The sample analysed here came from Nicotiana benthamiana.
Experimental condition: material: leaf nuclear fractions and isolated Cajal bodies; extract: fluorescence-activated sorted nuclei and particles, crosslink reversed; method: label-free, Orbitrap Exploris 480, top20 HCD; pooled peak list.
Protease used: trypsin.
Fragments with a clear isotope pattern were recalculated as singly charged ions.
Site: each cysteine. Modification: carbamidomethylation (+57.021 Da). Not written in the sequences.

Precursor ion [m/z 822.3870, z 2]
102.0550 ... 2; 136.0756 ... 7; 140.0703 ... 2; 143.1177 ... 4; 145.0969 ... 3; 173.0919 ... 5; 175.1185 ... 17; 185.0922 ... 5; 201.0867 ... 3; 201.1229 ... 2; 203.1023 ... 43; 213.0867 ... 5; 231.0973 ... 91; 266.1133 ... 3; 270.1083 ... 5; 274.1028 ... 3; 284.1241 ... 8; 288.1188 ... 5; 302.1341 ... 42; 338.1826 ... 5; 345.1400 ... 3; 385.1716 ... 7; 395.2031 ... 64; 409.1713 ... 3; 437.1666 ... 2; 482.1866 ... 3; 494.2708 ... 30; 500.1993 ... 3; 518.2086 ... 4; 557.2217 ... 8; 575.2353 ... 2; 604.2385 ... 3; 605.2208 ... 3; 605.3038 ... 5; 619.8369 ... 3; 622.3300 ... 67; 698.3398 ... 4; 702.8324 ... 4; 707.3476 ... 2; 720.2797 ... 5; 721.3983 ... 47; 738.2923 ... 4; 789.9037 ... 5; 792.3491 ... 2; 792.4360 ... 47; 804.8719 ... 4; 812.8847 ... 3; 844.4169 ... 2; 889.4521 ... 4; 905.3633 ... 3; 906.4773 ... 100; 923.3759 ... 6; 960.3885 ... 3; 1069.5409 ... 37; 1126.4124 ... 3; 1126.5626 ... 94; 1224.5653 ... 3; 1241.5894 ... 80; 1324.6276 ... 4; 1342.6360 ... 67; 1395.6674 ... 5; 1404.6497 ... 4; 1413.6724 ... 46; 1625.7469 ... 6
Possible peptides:
1. TEATDGYNAVQVGYR (prob. 99%)
Mods: none | Chemical formula: C70H106N20O26 | Matched intensity: 94% | Bond coverage: 13 of 14 | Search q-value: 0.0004 | Neutral mass: 1642.759 Da | Order taken from the database: T1-E2
Peak labels:
m/z 102.0550: Imm-E
m/z 136.0756: Imm-Y
m/z 145.0969: int. AT-CO
m/z 173.0919: int. AT
m/z 175.1185: y1+
m/z 201.0867: int. EA
m/z 203.1023: a2+
m/z 213.0867: b2-H2O+
m/z 231.0973: b2+
m/z 270.1083: int. ATD-H2O
m/z 274.1028: int. TDG
m/z 284.1241: b3-H2O+
m/z 288.1188: int. ATD
m/z 302.1341: b3+
m/z 338.1826: y2+
m/z 345.1400: int. ATDG
m/z 385.1716: b4-H2O+
m/z 395.2031: y3+
m/z 437.1666: int. TDGY
m/z 494.2708: y4+
m/z 500.1993: b5-H2O+
m/z 518.2086: b5+
m/z 557.2217: b6-H2O+
m/z 575.2353: b6+
m/z 605.3038: y5-NH3+
m/z 622.3300: y5+
m/z 698.3398: y13-H2O++
m/z 707.3476: y13++
m/z 720.2797: b7-H2O+
m/z 721.3983: y6+
m/z 738.2923: b7+
m/z 792.4360: y7+
m/z 889.4521: y8-NH3+
m/z 905.3633: b9-H2O+
m/z 906.4773: y8+
m/z 923.3759: b9+
m/z 1069.5409: y9+
m/z 1126.5626: y10+
m/z 1224.5653: y11-NH3+
m/z 1241.5894: y11+
m/z 1324.6276: y12-H2O+
m/z 1342.6360: y12+
m/z 1395.6674: y13-H2O+
m/z 1413.6724: y13+